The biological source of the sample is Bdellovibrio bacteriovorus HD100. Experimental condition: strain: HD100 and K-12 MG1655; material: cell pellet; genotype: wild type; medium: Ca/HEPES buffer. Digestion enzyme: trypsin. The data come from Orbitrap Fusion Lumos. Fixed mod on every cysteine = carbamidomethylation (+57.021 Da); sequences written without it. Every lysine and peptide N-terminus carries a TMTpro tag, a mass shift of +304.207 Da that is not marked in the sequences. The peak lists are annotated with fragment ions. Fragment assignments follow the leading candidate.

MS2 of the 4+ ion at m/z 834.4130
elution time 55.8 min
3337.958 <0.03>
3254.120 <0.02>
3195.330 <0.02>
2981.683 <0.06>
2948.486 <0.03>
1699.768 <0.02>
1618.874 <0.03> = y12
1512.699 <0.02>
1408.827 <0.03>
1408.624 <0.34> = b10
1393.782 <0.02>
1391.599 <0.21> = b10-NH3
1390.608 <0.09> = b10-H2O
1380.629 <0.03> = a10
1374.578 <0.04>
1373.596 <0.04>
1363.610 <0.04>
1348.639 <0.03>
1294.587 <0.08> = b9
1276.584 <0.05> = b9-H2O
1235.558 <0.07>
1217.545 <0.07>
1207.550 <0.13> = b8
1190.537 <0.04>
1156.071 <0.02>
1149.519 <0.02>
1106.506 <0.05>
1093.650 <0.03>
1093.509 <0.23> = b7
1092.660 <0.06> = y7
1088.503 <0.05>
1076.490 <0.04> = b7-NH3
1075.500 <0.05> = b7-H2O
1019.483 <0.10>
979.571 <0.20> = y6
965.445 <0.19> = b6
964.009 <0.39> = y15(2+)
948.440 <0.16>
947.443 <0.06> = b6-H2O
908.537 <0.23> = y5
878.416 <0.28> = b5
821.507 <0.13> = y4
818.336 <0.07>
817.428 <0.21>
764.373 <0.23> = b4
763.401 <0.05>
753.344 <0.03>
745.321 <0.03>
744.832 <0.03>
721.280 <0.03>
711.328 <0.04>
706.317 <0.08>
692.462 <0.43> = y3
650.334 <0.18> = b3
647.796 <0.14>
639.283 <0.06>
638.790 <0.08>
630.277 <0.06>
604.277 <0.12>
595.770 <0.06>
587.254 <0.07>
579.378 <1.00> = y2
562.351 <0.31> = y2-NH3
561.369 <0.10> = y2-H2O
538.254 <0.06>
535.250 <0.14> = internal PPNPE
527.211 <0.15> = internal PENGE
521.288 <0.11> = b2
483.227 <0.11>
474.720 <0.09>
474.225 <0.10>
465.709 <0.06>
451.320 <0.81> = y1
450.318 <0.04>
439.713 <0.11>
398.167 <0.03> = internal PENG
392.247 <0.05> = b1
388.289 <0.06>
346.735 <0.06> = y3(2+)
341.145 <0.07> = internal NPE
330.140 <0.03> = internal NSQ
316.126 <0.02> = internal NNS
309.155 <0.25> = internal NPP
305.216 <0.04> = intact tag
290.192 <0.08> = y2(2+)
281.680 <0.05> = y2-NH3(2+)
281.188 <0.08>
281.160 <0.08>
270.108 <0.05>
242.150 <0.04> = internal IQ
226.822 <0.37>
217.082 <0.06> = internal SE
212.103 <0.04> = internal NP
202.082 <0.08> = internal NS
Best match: SEENNSQNSNPPNPENGEIASEIQK
Est. probability: 99%
Theoretical neutral mass: 3333.6206 Da; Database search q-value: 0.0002